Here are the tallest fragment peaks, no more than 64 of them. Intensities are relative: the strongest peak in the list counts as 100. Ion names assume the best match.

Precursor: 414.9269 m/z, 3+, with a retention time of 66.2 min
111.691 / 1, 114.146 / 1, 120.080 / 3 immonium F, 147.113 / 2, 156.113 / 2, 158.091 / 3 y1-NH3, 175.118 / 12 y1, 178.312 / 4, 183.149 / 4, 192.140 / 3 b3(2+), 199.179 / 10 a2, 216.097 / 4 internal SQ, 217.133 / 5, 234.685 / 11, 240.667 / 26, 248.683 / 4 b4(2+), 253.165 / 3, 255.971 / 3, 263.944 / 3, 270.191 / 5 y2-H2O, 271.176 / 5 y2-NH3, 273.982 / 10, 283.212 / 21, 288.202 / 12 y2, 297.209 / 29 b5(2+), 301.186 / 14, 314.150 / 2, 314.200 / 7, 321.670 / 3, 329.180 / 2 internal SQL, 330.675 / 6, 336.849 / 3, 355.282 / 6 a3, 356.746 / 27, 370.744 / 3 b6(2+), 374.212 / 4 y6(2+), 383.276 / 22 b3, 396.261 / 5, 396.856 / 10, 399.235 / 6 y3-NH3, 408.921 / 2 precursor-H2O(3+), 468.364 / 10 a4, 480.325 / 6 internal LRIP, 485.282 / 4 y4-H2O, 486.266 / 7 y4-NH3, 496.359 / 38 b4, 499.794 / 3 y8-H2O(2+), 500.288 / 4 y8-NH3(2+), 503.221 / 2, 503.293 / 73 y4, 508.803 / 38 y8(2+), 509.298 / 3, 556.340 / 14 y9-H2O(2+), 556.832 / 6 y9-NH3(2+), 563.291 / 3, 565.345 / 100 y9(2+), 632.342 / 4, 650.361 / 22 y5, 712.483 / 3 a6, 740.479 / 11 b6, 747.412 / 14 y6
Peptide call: LLRIPFSQLR, confident
PTMs: none
Monoisotopic mass: 1241.7608 Da
Error: -1.6 ppm
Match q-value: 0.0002
Measured neutral mass: 1241.759 Da
Stretches of unproven order: S7-Q8

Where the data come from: Species in the dataset: Yarrowia lipolytica and Rhodotorula toruloides. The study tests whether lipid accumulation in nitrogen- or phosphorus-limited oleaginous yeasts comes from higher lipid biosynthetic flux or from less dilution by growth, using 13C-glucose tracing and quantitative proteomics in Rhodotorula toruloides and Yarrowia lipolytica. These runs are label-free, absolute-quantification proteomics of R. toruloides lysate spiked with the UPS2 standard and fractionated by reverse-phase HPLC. Recorded for this sample: strain: IFO0880; material: cells; method: label-free data-dependent acquisition, Orbitrap Fusion Lumos. Enzyme used for proteolysis: trypsin. Fragmentation mode: HCD.